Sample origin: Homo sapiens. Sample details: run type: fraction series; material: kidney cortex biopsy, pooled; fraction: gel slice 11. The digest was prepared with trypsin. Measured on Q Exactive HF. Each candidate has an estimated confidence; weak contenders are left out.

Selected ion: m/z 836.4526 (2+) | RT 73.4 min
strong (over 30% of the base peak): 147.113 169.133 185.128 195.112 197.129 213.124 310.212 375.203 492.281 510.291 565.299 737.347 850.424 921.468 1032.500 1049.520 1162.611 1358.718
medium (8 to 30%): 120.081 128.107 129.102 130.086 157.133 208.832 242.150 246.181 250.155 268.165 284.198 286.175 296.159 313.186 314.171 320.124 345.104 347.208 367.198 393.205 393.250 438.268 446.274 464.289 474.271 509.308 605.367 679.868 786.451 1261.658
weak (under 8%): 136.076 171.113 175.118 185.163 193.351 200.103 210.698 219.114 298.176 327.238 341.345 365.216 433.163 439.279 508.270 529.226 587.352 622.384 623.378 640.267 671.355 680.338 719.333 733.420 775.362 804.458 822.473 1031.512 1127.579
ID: none found
Precursor neutral mass: 1670.891 Da